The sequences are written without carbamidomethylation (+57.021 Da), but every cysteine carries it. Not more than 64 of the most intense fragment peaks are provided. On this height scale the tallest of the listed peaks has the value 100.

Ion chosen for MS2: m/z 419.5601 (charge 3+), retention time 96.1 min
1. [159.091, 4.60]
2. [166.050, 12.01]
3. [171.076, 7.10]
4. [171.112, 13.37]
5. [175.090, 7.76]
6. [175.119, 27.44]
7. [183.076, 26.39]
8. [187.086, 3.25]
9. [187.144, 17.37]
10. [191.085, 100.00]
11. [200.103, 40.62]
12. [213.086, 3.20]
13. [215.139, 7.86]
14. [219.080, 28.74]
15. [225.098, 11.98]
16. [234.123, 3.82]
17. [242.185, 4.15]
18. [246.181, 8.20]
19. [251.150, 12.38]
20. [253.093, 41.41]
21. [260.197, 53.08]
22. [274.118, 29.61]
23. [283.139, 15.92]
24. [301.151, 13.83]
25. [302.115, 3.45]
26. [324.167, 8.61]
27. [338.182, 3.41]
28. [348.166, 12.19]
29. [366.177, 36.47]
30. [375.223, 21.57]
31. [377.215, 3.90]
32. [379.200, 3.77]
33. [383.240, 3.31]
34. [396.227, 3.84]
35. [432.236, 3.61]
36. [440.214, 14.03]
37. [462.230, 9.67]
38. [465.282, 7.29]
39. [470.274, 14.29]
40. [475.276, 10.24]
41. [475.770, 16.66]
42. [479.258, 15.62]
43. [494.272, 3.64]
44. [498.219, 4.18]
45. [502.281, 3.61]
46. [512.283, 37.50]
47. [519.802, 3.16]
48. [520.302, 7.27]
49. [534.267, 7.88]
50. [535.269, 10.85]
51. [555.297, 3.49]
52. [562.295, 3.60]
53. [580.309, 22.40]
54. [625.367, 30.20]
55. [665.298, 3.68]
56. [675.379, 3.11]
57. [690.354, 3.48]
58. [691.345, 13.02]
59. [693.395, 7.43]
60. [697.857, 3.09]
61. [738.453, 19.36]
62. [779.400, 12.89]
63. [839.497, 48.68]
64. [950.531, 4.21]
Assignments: 260.197 [y(2)+ +LK], 375.223 [y(3)+ +D], 512.283 [y(4)+ +H], 625.367 [y(5)+ +L], 738.453 [y(6)+ +L], 839.497 [y(7)+ +T], 519.802 [y(9)++ +AQ], 219.080 [b(2)+ +SM], 242.185 [y(2)-H2O+], 494.272 [y(4)-H2O+], 950.531 [y(8)-NH3+], 475.276 [y(8)-H2O++], 475.770 [y(8)-NH3++], 191.085 [a(2)+], 283.139 [AQT-H2O internal], 301.151 [AQT internal], 366.177 [LHD internal], 465.282 [TLLH internal], 479.258 [LLHD internal]
Interpretation: SMAQTLLHDLK, high
Elemental formula: C54H93N15O17S
Calculated monoisotopic mass: 1255.6595 Da
Share of listed intensity explained: 50%
Bonds covered: 7 of 10
From protein: Sarcosine oxidase, gamma subunit family (SPO1747, Q5LSM0)

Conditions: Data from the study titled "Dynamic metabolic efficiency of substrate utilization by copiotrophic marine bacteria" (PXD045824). The study's record names Alteromonas macleodii and Ruegeria pomeroyi DSS-3. Sample conditions: strain: DSS-3; material: cells; medium: acetate. Proteolysis was carried out with trypsin. Run on Orbitrap Fusion.